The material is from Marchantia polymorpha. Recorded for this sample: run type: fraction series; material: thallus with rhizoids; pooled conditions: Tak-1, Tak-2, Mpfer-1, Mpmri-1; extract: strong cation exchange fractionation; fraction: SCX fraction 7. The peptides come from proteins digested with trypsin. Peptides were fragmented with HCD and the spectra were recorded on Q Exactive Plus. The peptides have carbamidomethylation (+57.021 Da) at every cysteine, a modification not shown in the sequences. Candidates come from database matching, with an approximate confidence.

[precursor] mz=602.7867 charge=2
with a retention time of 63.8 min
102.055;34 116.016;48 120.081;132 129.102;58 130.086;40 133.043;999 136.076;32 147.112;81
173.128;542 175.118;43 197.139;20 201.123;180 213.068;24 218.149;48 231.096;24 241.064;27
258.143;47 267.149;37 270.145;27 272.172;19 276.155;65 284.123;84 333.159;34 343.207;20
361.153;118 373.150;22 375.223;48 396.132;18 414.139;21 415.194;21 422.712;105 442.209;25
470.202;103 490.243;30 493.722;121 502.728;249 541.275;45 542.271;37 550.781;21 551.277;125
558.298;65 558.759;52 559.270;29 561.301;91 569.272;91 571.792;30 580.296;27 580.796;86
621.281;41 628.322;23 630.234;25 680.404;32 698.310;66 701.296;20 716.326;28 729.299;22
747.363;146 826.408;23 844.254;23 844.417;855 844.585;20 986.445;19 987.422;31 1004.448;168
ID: SLCPGEWVEK - near certain
Mods: only the fixed ones
Theoretical neutral mass: 1203.5594 Da
Mass error: -0.5 ppm
Explained intensity: 77%
Cleavages seen: 8 of 9
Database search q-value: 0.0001
Assignments: 102.055 -> imm. E, 129.102 -> y1-H2O, 130.086 -> y1-NH3, 133.043 -> imm. C(cam), 147.112 -> y1, 173.128 -> a2, 201.123 -> b2, 258.143 -> y2-H2O, 276.155 -> y2, 284.123 -> int PGE, 333.159 -> a3, 361.153 -> b3, 373.150 -> int GEW, 375.223 -> y3, 415.194 -> int EWV, 422.712 -> y7++, 470.202 -> int PGEW, 493.722 -> y8-H2O++, 502.728 -> y8++, 559.270 -> y9++, 561.301 -> y4, 569.272 -> int PGEWV, 698.310 -> int PGEWVE, 747.363 -> y6, 826.408 -> y7-H2O, 844.417 -> y7, 986.445 -> y8-H2O, 987.422 -> y8-NH3, 1004.448 -> y8